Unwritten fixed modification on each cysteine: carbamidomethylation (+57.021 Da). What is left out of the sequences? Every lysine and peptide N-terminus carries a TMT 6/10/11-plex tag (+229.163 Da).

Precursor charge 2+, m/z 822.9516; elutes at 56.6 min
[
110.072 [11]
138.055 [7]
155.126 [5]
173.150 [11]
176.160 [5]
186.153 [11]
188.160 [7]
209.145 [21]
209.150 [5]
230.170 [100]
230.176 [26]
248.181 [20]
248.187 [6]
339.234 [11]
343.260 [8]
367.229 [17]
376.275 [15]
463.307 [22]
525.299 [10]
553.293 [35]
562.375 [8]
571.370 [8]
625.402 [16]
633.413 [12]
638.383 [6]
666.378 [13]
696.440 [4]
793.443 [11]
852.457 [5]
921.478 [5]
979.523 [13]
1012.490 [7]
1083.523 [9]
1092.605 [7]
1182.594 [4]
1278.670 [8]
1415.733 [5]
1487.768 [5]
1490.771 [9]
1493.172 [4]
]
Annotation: 376.275 is y1; 463.307 is y2; 562.375 is y3; 633.413 is y4; 793.443 is y5; 979.523 is y6; 1092.605 is y7; 1278.670 is y9; 367.229 is b1; 553.293 is b3; 666.378 is b4; 852.457 is b5; 1012.490 is b6; 1083.523 is b7; 1182.594 is b8; 339.234 is a1; 525.299 is a3; 638.383 is a4; 110.072 is Imm-H; 230.170 is tag ion
What it could be:
* HGELWCAVSK: confident
Mods: only the fixed ones
Molecular formula: C68[13C]8H119N17[15N]2O19S
Explained intensity: 63%
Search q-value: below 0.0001
Protein: Pre-mRNA-processing factor 6 (PRPF6, O94906)
Residues: 908-917

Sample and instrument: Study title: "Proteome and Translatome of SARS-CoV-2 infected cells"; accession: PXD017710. Material from Homo sapiens was analysed. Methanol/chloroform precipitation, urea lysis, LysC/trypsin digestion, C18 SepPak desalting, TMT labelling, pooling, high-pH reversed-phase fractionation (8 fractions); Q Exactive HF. Conditions of this sample: run type: fraction series; material: cells; fraction: 6. Digested with trypsin. MS/MS on Q Exactive HF, fragmentation by HCD.